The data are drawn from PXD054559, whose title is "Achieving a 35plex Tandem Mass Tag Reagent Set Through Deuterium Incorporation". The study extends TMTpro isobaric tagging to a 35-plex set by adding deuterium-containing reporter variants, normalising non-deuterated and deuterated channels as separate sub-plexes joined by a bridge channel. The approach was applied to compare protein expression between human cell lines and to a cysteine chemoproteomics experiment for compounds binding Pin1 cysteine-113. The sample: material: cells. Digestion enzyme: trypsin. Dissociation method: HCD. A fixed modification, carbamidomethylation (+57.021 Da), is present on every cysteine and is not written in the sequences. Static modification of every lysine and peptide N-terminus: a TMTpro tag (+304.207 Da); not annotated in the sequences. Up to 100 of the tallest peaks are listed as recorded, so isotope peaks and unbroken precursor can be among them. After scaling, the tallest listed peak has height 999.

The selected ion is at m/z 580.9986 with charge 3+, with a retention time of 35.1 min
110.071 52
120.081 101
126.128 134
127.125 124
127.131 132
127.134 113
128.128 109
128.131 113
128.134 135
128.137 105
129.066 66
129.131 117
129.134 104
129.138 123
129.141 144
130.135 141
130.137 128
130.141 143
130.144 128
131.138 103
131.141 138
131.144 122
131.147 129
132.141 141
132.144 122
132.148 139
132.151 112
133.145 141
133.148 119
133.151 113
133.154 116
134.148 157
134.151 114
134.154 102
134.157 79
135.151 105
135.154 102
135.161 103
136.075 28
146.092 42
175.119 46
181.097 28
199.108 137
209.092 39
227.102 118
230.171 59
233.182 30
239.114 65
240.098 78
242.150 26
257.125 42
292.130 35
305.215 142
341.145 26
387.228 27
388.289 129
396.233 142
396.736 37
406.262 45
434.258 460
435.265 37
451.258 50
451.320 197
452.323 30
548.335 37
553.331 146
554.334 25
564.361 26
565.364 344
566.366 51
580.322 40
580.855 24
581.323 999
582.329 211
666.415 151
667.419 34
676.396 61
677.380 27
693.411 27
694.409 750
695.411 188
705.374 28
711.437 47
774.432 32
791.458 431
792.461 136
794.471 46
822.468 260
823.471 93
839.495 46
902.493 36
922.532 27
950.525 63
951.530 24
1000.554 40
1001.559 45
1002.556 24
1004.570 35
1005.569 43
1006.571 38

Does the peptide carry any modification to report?
No.

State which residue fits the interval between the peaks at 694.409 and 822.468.
That is a gap of 128.059, so it matches glutamine (Q) (residue mass 128.059).

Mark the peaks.
mz,ion
120.081,imm(F)
126.128,reporter
127.125,reporter
127.131,reporter
127.134,reporter
128.128,reporter
128.131,reporter
128.134,reporter
128.137,reporter
129.131,reporter
129.134,reporter
129.138,reporter
129.141,reporter
130.135,reporter
130.137,reporter
130.141,reporter
130.144,reporter
131.138,reporter
131.141,reporter
131.144,reporter
131.147,reporter
132.141,reporter
132.144,reporter
132.148,reporter
132.151,reporter
133.145,reporter
133.148,reporter
133.151,reporter
133.154,reporter
134.148,reporter
134.151,reporter
134.154,reporter
134.157,reporter
135.151,reporter
135.154,reporter
135.161,reporter
199.108,int PE-CO
209.092,int PE-H2O
227.102,int PE
242.150,int IQ
257.125,int QQ
305.215,whole tag
341.145,int PEN
387.228,y4-H2O++
396.233,y4++
396.736,y4++ 13C
406.262,a1
434.258,b1
435.265,b1 13C
451.258,y5-H2O++
451.320,y1
452.323,y1 13C
548.335,y2-NH3
553.331,a2
554.334,a2 13C
565.364,y2
566.366,y2 13C
666.415,a3
667.419,a3 13C
676.396,b3-H2O
677.380,y3-NH3
694.409,b3
695.411,b3 13C
774.432,y4-NH3
791.458,y4
792.461,y4 13C
794.471,a4
822.468,b4
823.471,b4 13C
902.493,y5-NH3
922.532,a5
950.525,b5
951.530,b5 13C

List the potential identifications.
EFIQQPENK (prob. 0.99)

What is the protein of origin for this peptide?
Serine/threonine-protein kinase SMG1 (SMG1, Q96Q15), residues 174 to 182.